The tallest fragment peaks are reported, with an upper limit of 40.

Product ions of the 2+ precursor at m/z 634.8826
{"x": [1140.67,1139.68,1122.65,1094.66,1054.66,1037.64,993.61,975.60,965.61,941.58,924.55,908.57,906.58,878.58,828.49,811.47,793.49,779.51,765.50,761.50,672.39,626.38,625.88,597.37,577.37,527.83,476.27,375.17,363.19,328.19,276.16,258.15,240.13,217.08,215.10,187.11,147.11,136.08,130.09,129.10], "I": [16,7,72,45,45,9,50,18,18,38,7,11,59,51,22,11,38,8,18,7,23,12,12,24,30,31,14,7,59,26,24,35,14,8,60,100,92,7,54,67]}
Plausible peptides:
- DVLIRPVISEK: almost certain
Elemental formula: C57H101N15O17
Calculated monoisotopic mass: 1267.7500 Da
Precursor error: +0.5 ppm
Cleavages seen: 9 of 10
From protein: Large ribosomal subunit protein uL23 (rplW, A0A857DHD9)
Organism: Dehalobacter restrictus
Neutral mass: 1267.751 Da
Fragment matches:
| m/z | ion |
|---|---|
| 147.11 | y1 +K |
| 276.16 | y2 +E |
| 363.19 | y3 +S |
| 476.27 | y4 +I |
| 672.39 | y6 +PV |
| 828.49 | y7 +R |
| 941.58 | y8 +I |
| 1054.66 | y9 +L |
| 527.83 | y9++ |
| 577.37 | y10++ +V |
| 215.10 | b2 +DV |
| 328.19 | b3 +L |
| 597.37 | b5 +IR |
| 793.49 | b7 +PV |
| 906.58 | b8 +I |
| 993.61 | b9 +S |
| 1122.65 | b10 +E |
| 129.10 | y1-H2O |
| 130.09 | y1-NH3 |
| 258.15 | y2-H2O |
| 811.47 | y7-NH3 |
| 924.55 | y8-NH3 |
| 1037.64 | y9-NH3 |
| 975.60 | b9-H2O |
| 187.11 | a2 |
| 765.50 | a7 |
| 878.58 | a8 |
| 965.61 | a9 |
| 1094.66 | a10 |
| 625.88 | precursor-H2O++ |
| 217.08 | int. SE |
| 626.38 | precursor-H2O++ iso1 |

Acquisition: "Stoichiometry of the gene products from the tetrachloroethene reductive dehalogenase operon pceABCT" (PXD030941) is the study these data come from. Organism: Dehalobacter restrictus. Digestion enzyme: trypsin. Spectra were acquired by HCD fragmentation; the instrument was Orbitrap Exploris 480.